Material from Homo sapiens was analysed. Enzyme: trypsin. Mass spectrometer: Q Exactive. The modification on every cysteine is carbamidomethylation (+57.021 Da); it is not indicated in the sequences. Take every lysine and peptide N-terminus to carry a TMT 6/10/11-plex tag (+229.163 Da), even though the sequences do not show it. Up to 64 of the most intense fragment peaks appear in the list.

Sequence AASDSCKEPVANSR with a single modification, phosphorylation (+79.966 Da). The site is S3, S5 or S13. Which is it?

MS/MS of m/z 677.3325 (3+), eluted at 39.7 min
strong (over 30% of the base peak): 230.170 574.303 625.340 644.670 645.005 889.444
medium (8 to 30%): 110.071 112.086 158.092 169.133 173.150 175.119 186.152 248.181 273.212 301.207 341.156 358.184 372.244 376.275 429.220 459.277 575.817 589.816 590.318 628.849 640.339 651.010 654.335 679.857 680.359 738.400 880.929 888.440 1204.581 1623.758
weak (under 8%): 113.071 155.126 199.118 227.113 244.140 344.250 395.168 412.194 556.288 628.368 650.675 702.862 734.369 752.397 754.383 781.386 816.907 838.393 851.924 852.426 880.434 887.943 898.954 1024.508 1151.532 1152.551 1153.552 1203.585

The evidence from b7++ at 589.816, b8++ at 654.335 and b10++ at 752.397 fits S13 and not S5. Checked against b4+ at 574.303, b7++ at 589.816 and b8++ at 654.335: S13 fits, no fit for S3. The modification sits at S13, so the peptide is AASDSCKEPVANS(ph)R.

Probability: 0.99
Annotated peaks:
immonium R-NH3 112.086
y1-NH3+ 158.092
y1+ 175.119
intact tag 230.170
y2-H3PO4+ 244.140
a1+ 273.212
b1+ 301.207
a2+ 344.250
y3-H3PO4+ 358.184
b2+ 372.244
y4-H3PO4+ 429.220
b3+ 459.277
b4-H2O+ 556.288
b4+ 574.303
b7++ 589.816
b7++ isotope 590.318
y6-H3PO4+ 625.340
precursor-H3PO4+++ 644.670
precursor-H3PO4+++ isotope 645.005
b8++ 654.335
y10-H3PO4++ 679.857
b9++ 702.862
int SCKE 734.369
b10++ 752.397
y7-H3PO4+ 754.383